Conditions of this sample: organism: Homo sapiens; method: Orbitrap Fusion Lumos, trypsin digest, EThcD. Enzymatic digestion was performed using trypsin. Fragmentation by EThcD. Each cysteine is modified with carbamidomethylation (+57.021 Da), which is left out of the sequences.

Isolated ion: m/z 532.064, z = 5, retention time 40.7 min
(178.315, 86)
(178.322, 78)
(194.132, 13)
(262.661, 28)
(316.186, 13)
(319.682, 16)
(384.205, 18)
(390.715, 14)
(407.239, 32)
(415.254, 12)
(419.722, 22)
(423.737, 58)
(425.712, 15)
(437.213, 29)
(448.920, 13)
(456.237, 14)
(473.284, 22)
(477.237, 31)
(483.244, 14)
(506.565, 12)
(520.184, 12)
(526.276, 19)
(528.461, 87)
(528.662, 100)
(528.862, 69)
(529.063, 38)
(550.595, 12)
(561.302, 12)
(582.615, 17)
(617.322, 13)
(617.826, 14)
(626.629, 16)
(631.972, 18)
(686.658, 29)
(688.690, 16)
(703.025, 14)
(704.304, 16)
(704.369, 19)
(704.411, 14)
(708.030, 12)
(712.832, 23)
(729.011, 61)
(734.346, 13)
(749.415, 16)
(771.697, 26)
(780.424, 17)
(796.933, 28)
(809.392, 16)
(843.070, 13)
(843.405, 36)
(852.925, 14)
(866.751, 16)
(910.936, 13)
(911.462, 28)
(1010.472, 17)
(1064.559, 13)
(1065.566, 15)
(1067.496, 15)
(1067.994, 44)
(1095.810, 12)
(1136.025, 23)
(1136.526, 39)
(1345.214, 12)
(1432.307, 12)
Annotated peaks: 780.424 y6, 390.715 y6^2, 911.462 y7, 456.237 y7^2, 561.302 y9^2, 704.369 y12^2, 473.284 z4, 617.322 z10^2, 852.925 z15^2, 1010.472 z18^2, 1067.496 z19^2, 1136.025 z20^2, 582.615 b16^3, 194.132 c3^2, 262.661 c4^2, 319.682 c5^2, 384.205 c6^2, 419.722 c7^2, 477.237 c8^2, 712.832 c13^2, 550.595 c15^3, 631.972 c17^3, 729.011 c19^3, 771.697 c20^3, 809.392 c21^3, 843.070 c22^3, 528.461 prec-H2O^5, 528.662 prec-NH3^5, 528.862 prec-NH3^5 isotope, 529.063 prec-NH3^5 2nd isotope, 617.826 z10^2 isotope, 843.405 c22^3 isotope, 1136.526 z20^2 isotope
Proposed peptides: {"RRGHNEADEPSGTQPLMYQQITK": "50%", "RRGHNEADEPSGTQPIMYQQITK": "50%"}
Neutral mass: 2655.284 Da